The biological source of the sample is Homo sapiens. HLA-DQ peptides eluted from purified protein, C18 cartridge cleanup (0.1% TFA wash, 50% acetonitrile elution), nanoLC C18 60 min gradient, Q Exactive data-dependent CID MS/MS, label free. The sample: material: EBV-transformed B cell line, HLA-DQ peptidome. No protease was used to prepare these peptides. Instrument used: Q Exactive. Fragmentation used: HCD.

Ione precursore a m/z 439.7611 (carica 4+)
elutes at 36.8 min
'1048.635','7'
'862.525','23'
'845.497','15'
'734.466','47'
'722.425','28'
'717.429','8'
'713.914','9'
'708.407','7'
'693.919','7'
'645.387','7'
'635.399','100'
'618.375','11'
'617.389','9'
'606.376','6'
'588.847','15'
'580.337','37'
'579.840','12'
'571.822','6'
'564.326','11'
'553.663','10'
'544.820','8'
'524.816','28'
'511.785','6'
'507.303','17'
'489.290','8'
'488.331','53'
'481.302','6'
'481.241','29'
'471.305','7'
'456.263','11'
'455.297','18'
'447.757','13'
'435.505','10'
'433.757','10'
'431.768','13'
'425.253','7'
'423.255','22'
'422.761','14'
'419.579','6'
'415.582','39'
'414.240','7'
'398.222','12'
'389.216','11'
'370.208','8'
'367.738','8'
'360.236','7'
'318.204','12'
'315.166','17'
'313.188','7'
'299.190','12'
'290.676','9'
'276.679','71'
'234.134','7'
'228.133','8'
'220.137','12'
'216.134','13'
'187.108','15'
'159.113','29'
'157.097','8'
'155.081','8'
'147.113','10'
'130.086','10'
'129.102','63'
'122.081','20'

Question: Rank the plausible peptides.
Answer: PSKGPLQSVQVFGRKK 99%

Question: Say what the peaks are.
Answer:
mz,ion
129.102,y1-H2O
130.086,y1-NH3
147.113,y1
155.081,int. GP
157.097,b3 2+
159.113,int. SV-CO
187.108,int. SV
216.134,int. SK
228.133,int. VQ
234.134,b5 2+
290.676,b6 2+
313.188,b3
315.166,int. QSV
318.204,y5 2+
367.738,y6 2+
370.208,b4
389.216,b8-H2O 2+
398.222,b8 2+
423.255,y7-NH3 2+
431.768,y7 2+
435.505,prec-NH3 4+
447.757,b9 2+
471.305,y4-NH3
481.302,y8 2+
488.331,y4
489.290,int. FGRK
511.785,b10 2+
524.816,y9 2+
553.663,y15 3+
579.840,y10-H2O 2+
580.337,b6
588.847,y10 2+
618.375,y5-NH3
635.399,y5
645.387,y11 2+
693.919,y12 2+
708.407,b7
713.914,y13-NH3 2+
722.425,y13 2+
734.466,y6
845.497,y7-NH3
862.525,y7
1048.635,y9

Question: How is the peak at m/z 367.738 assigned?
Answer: m/z 367.738 represents y6 2+, namely the last 6 residues (VFGRKK), charge 2+.

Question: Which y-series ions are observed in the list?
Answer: y1, y4, y5, y6, y7, y8, y9, y10, y11, y12, y13 and y15.

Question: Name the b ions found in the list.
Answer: b3, b4, b5, b6, b7, b8, b9 and b10.

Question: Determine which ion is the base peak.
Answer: The peak at m/z 635.399 is assigned to y5, which represents the last 5 residues (FGRKK), charge 1+.